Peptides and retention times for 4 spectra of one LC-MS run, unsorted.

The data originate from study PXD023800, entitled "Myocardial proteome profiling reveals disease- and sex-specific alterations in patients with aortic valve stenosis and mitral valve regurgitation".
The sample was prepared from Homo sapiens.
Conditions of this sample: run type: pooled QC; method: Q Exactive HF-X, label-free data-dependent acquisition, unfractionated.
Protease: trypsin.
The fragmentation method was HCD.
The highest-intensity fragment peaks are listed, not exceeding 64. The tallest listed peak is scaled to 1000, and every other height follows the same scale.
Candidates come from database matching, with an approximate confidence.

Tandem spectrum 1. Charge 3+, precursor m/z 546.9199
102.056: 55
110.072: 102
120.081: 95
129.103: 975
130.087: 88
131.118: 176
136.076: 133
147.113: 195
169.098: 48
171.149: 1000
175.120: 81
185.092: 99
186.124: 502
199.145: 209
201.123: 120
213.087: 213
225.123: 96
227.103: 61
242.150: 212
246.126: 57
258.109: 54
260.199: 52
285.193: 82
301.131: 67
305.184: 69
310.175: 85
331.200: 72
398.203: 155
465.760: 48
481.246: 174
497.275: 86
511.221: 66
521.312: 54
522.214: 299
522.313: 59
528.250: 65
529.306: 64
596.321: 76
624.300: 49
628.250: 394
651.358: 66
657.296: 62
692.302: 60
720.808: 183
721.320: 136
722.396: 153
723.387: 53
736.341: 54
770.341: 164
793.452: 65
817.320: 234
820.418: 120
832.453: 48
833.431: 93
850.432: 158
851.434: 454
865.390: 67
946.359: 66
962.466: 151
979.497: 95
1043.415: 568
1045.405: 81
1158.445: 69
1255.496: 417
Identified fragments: {"147.113": "y1 +K", "310.175": "y2 +Y", "528.250": "y3 +W(diox)", "657.296": "y4 +E", "817.320": "y5 +C(cam)", "946.359": "y6 +E", "1043.415": "y7 +P", "522.214": "y7 2+", "1158.445": "y8 +D", "1255.496": "y9 +P", "628.250": "y9 2+", "692.302": "y10 2+ +K", "720.808": "y11 2+ +G", "770.341": "y12 2+ +V", "199.145": "b2 +VV", "129.103": "y1-H2O", "130.087": "y1-NH3", "511.221": "y3-NH3", "171.149": "a2", "185.092": "internal PD-CO", "186.124": "internal GK", "213.087": "internal PD", "227.103": "internal PE", "285.193": "internal VGK", "398.203": "internal GKPD", "102.056": "immonium E", "136.076": "immonium Y"}
Peptide candidates: {"VVGKPDPEC(cam)EW(diox)YK": "90%"}
Recorded at 68.6 min

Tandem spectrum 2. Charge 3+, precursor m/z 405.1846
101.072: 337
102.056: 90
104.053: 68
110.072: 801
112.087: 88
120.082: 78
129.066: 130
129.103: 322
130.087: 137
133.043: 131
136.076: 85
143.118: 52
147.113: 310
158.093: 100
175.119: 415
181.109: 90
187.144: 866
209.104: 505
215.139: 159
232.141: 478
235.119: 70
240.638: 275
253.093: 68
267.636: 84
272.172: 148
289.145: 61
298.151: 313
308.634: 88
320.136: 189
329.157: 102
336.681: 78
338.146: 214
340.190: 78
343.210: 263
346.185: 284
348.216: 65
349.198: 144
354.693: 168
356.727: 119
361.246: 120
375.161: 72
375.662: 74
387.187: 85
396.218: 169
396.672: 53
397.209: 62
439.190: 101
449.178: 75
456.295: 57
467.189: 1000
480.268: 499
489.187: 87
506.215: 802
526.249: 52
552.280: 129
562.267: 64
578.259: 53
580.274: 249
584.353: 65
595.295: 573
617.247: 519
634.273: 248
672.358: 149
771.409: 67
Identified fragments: {"175.119": "y1 +R", "232.141": "y2 +G", "346.185": "y3 +N", "506.215": "y4 +C(cam)", "634.273": "y5 +Q", "209.104": "b2 +HA", "338.146": "b3 +E", "467.189": "b4 +E", "580.274": "b5 +I", "158.093": "y1-NH3", "329.157": "y3-NH3", "489.187": "y4-NH3", "617.247": "y5-NH3", "320.136": "b3-H2O", "449.178": "b4-H2O", "562.267": "b5-H2O", "181.109": "a2", "552.280": "a5", "101.072": "immonium Q", "102.056": "immonium E", "110.072": "immonium H", "112.087": "immonium R-NH3", "133.043": "immonium C(cam)"}
Peptide candidates: {"HAEEIQC(cam)NGR": "99%"}
Recorded at 9.2 min

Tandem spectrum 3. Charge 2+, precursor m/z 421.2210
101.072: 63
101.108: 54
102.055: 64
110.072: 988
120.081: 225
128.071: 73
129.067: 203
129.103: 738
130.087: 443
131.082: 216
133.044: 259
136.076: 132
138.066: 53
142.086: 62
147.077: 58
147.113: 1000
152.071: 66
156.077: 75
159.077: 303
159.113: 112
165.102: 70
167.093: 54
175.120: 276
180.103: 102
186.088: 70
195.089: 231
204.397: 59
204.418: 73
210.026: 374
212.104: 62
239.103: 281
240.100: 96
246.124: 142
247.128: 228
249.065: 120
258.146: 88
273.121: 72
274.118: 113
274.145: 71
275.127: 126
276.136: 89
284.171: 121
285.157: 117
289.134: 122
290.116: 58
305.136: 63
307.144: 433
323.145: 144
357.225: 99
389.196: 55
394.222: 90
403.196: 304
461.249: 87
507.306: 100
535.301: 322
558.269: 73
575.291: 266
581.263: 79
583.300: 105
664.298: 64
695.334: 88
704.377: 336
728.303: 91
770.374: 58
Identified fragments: {"147.113": "y1 +K", "307.144": "y2 +C(cam)", "704.377": "y6", "195.089": "b2 +HG", "323.145": "b3 +Q", "535.301": "b5 +VL", "695.334": "b6 +C(cam)", "129.103": "y1-H2O", "130.087": "y1-NH3", "289.134": "y2-H2O", "290.116": "y2-NH3", "403.196": "y3-NH3", "305.136": "b3-H2O", "167.093": "a2", "507.306": "a5", "285.157": "internal GQV", "101.072": "immonium Q", "101.108": "immonium K", "110.072": "immonium H", "133.044": "immonium C(cam)"}
Peptide candidates: {"HGQVLC(cam)K": "98%"}
Recorded at 1.3 min

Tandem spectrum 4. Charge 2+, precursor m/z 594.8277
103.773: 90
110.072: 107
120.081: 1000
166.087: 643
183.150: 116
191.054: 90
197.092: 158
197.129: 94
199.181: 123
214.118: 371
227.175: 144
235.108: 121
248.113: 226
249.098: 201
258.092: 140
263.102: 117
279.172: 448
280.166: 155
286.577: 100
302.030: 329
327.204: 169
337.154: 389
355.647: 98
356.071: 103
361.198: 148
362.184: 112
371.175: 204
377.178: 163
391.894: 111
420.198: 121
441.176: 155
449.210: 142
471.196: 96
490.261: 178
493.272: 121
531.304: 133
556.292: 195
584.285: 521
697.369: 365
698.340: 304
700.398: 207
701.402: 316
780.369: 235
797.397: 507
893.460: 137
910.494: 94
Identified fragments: {"166.087": "y1 +F", "279.172": "y2 +L", "214.118": "b2 +VN", "471.196": "b4 +PC(cam)", "584.285": "b5 +I", "698.340": "b7 +GG", "797.397": "b8 +V", "910.494": "b9 +I", "197.092": "b2-NH3", "780.369": "b8-NH3", "893.460": "b9-NH3", "556.292": "a5", "199.181": "internal IL-CO", "227.175": "internal IL", "258.092": "internal PC(cam)", "327.204": "internal IGGV", "371.175": "internal PC(cam)I", "120.081": "immonium F"}
Peptide candidates: {"VNPC(cam)IGGVILF": "99%"}
Recorded at 192.8 min